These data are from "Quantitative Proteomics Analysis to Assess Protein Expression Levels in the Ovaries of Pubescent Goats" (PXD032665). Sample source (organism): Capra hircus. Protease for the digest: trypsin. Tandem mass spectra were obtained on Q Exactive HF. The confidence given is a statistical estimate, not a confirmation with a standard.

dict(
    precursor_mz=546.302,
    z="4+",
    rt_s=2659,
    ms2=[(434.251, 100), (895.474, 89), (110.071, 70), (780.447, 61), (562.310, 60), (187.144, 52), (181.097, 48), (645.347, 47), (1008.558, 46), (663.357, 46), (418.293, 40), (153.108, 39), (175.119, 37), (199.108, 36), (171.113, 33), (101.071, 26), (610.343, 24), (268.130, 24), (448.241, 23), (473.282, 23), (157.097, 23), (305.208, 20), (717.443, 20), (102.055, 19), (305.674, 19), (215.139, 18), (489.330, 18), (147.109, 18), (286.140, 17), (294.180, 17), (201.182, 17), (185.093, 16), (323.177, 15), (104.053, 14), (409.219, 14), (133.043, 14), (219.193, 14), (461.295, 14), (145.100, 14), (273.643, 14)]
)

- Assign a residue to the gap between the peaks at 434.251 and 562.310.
  The gap is 128.059, which matches glutamine (Q), residue mass 128.059.

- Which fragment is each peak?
  101.07: imm. Q | 102.06: imm. E | 110.07: imm. H | 157.10: internal-SP-CO | 171.11: internal-GL | 175.12: y1 | 181.10: internal-PT-H2O | 185.09: internal-SP | 187.14: internal-TL-CO | 199.11: internal-PT | 215.14: internal-TL | 268.13: internal-SPT-H2O | 286.14: internal-SPT | 305.67: y5++ | 434.25: b1 | 448.24: y8++ | 473.28: y4 | 562.31: b2 | 610.34: y5 | 645.35: b3-H2O | 663.36: b3 | 780.45: y7 | 895.47: y8 | 1008.56: y9

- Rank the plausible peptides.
  [iTRAQ8plex]-EQTLSPTIIN[Deamidated]GLHNIAR, 0.90

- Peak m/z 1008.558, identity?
  The peak at m/z 1008.558 is the ion y9, which here means the last 9 residues (INGLHNIAR), charge 1+.